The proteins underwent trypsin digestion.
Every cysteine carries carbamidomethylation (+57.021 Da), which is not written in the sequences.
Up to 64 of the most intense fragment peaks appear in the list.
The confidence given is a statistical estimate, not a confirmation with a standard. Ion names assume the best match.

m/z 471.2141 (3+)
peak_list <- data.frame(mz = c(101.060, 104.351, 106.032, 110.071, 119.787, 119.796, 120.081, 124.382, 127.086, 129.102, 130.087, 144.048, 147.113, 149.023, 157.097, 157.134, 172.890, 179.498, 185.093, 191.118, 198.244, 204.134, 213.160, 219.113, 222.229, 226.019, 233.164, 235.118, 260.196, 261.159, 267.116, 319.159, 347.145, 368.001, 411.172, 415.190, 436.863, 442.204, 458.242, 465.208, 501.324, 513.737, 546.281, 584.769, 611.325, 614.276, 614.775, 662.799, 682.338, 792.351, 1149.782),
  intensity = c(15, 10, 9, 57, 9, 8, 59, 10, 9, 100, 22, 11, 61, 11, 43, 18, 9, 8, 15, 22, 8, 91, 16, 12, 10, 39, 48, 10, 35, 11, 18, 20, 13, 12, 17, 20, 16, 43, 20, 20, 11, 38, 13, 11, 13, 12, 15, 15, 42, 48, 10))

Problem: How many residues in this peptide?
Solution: Peptide length = 13 residues.

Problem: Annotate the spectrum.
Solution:
- Imm-H, 110.071
- y1-H2O, 129.102
- y1-NH3, 130.087
- y1, 147.113
- a2, 157.097
- b2, 185.093
- y2, 204.134
- y3, 319.159
- y12^3+, 442.204
- y8^2+, 465.208
- y9^2+, 513.737
- y11^2+, 614.276
- y11^2+ isotope, 614.775
- y12^2+, 662.799
- y7, 792.351

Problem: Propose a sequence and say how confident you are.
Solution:
1. SPNSPHCAIES[+27.9949]GK 90%